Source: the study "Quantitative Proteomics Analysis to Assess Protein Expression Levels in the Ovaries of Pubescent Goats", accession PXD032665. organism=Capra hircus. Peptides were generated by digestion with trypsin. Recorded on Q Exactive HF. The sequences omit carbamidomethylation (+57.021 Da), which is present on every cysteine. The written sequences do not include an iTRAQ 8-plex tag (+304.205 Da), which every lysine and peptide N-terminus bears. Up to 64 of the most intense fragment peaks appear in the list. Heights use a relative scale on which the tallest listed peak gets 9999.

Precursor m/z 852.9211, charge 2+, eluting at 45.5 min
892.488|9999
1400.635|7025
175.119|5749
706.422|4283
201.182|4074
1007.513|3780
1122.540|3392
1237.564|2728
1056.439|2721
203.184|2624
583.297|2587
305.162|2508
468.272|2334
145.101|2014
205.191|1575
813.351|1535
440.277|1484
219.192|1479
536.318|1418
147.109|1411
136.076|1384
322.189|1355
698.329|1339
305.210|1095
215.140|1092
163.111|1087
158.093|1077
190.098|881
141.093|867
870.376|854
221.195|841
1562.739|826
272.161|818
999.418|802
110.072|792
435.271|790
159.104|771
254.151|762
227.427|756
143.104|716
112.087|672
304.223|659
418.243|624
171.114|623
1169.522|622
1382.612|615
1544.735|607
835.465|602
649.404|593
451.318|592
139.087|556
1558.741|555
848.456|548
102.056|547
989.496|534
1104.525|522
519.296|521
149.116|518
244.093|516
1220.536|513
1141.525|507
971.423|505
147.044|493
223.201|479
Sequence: YDDDGEGITLFR
Certainty: near certain, 99%
Not ruled out: none found
Mods: only the fixed ones
Monoisotopic mass: 1703.8309 Da
Precursor mass error: -1.9 ppm
Intensity explained: 65%
Backbone bonds with an ion: 11 of 11
Stretches of unproven order: none
Fragment ions:
- 175.119: y1
- 322.189: y2
- 435.271: y3
- 536.318: y4
- 649.404: y5
- 706.422: y6
- 835.465: y7
- 892.488: y8
- 1007.513: y9
- 1122.540: y10
- 1237.564: y11
- 468.272: b1
- 583.297: b2
- 698.329: b3
- 813.351: b4
- 870.376: b5
- 999.418: b6
- 1056.439: b7
- 1169.522: b8
- 158.093: y1-NH3
- 305.162: y2-NH3
- 519.296: y4-NH3
- 989.496: y9-H2O
- 1104.525: y10-H2O
- 1220.536: y11-NH3
- 440.277: a1
- 971.423: a6
- 1141.525: a8
- 171.114: int GI
- 215.140: int IT
- 244.093: int GEG
- 254.151: int GIT-H2O
- 272.161: int GIT
- 102.056: imm(E)
- 112.087: imm(R-NH3)
- 136.076: imm(Y)
- 305.210: tag ion